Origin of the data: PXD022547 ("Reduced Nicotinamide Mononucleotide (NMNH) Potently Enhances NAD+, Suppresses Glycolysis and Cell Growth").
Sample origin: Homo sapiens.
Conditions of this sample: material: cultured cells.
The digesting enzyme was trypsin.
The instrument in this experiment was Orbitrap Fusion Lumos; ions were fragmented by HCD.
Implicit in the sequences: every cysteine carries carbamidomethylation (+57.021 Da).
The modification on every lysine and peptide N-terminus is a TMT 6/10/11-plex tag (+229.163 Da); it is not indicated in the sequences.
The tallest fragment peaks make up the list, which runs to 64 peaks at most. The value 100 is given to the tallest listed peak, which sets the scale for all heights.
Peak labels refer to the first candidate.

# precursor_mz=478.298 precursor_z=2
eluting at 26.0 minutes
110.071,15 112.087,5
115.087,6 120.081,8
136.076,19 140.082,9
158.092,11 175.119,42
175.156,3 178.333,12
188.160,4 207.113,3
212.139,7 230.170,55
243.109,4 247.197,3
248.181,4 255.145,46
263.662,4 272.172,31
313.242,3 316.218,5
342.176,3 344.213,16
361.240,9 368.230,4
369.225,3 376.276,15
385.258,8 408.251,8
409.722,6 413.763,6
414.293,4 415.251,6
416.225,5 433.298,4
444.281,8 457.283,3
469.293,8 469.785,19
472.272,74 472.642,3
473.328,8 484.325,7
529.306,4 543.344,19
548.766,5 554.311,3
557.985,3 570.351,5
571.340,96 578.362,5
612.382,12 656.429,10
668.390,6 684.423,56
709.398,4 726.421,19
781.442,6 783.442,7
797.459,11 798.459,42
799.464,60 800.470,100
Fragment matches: y(1) +R (175.119), y(2) +P (272.172), y(3) +L (385.258), y(6) +GVA (612.382), b(1) +N (344.213), b(4) +GVA (571.340), b(5) +L (684.423), y(1)-NH3 (158.092), y(2)-NH3 (255.145), y(3)-NH3 (368.230), b(4)-NH3 (554.311), a(1) (316.218), a(4) (543.344), a(5) (656.429), p-H2O 2+ (469.293), p-NH3 2+ (469.785), immonium R-NH3 (112.087), whole tag (230.170)
Putative peptide: NGVALPR (confidence 0.40) / NGAVLPR (confidence 0.40)
The order of two neighbouring residues is in doubt.